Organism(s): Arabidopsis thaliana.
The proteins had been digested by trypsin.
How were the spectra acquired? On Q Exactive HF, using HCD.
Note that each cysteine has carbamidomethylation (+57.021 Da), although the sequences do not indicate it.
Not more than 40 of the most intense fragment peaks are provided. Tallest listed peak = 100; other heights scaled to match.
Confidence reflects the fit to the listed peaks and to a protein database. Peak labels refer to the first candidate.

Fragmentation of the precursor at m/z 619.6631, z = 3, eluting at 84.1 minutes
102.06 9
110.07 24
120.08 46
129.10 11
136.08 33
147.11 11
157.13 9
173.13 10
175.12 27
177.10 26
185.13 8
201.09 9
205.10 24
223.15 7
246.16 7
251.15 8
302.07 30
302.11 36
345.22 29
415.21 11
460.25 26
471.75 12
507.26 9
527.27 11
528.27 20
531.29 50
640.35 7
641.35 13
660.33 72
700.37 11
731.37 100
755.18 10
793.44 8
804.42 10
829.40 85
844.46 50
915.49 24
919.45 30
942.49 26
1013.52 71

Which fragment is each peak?
102.06 = imm(E), 157.13 = internal-IA-CO, 175.12 = y1, 185.13 = internal-IA, 201.09 = internal-AE, 246.16 = y2, 345.22 = y3, 415.21 = b7(2+), 460.25 = y4, 471.75 = b8(2+), 507.26 = b9(2+), 531.29 = y5, 660.33 = y6, 700.37 = b6, 731.37 = y7, 829.40 = b7, 844.46 = y8, 915.49 = y9, 942.49 = b8, 1013.52 = b9

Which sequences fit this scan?
TRAELEEIALAEADVAR - confident

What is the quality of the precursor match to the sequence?
By calculation the m/z is 619.6619, which means an error of +1.9 ppm.

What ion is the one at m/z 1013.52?
The m/z 1013.52 peak is b9, meaning the first 9 residues (TRAELEEIA), charge 1+.

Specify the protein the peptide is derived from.
Rho GTPase-activating protein 6 (ROPGAP6, Q9FMP8), residues 649 to 665; the same sequence is also encoded elsewhere (other genes: 9).